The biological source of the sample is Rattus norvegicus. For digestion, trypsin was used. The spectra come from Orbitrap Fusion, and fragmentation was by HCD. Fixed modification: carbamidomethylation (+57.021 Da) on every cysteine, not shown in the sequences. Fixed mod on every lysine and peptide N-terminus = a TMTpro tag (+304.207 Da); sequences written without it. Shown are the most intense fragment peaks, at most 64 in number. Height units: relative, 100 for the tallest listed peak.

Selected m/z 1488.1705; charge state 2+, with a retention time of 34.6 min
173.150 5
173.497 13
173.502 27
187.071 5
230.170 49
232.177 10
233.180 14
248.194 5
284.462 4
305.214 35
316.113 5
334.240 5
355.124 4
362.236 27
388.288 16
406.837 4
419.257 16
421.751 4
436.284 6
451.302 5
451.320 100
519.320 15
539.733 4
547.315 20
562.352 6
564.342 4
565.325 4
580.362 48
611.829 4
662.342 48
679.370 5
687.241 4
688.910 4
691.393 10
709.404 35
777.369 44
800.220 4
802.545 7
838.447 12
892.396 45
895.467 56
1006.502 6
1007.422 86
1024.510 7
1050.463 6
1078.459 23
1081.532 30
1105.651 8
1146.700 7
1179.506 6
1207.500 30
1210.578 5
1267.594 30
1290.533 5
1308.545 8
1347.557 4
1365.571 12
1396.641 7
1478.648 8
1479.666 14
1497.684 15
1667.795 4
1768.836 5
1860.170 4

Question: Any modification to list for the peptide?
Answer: Negative.

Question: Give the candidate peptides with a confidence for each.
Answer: GGQDDDDAETGLTEGEGEGEEEK (high)

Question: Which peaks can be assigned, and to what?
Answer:
m/z 187.071: DA internal
m/z 305.214: tag ion
m/z 316.113: DAE internal
m/z 334.240: a1
m/z 362.236: b1
m/z 419.257: b2
m/z 451.320: y1
m/z 519.320: a3
m/z 547.315: b3
m/z 562.352: y2-H2O
m/z 580.362: y2
m/z 662.342: b4
m/z 691.393: y3-H2O
m/z 709.404: y3
m/z 777.369: b5
m/z 838.447: y4
m/z 892.396: b6
m/z 895.467: y5
m/z 1006.502: y6-H2O
m/z 1007.422: b7
m/z 1024.510: y6
m/z 1050.463: a8
m/z 1078.459: b8
m/z 1081.532: y7
m/z 1179.506: a9
m/z 1207.500: b9
m/z 1210.578: y8
m/z 1267.594: y9
m/z 1290.533: b10-H2O
m/z 1308.545: b10
m/z 1347.557: b11-H2O
m/z 1365.571: b11
m/z 1396.641: y10
m/z 1478.648: b12
m/z 1479.666: prec-NH3++
m/z 1497.684: y11
m/z 1667.795: y13
m/z 1768.836: y14